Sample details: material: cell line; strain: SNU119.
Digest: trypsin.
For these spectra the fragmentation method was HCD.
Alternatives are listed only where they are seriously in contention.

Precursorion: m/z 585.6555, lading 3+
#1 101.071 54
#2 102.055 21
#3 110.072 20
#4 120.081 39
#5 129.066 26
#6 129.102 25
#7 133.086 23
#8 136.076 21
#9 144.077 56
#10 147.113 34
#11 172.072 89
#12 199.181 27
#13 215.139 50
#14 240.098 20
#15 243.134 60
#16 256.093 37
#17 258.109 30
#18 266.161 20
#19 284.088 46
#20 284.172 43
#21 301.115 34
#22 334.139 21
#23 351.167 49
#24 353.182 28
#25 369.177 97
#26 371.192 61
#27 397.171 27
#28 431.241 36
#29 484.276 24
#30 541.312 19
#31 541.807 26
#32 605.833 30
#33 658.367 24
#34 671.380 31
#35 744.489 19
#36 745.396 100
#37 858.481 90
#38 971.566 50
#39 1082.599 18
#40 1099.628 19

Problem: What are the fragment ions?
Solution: 147.113 = y1 +K, 284.172 = y2 +H, 431.241 = y3 +F, 658.367 = y5 +NI, 745.396 = y6 +S, 858.481 = y7 +L, 971.566 = y8 +L, 1099.628 = y9 +Q, 671.380 = y11++ +IE, 172.072 = b1 +[Carbamyl]-Q, 301.115 = b2 +E, 129.102 = y1-H2O, 266.161 = y2-H2O, 1082.599 = y9-NH3, 541.312 = y9-H2O++, 541.807 = y9-NH3++, 605.833 = y10-H2O++, 284.088 = b2-NH3, 397.171 = b3-NH3, 144.077 = a1, 215.139 = int EI-CO, 240.098 = int EQ-H2O, 243.134 = int EI, 258.109 = int EQ, 353.182 = int IEQ-H2O, 371.192 = int IEQ, 484.276 = int IIEQ, 101.071 = imm(Q), 102.055 = imm(E), 110.072 = imm(H), 120.081 = imm(F)

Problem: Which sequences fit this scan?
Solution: [Carbamyl]-QEIIEQLLSNIFHK
Estimated confidence: very strong

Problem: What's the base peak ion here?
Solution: Peak at m/z 745.396, assigned y6: the last 6 residues (SNIFHK), charge 1+.

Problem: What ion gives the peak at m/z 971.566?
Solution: The annotation at m/z 971.566 is y8, which stands for the last 8 residues (LLSNIFHK), charge 1+.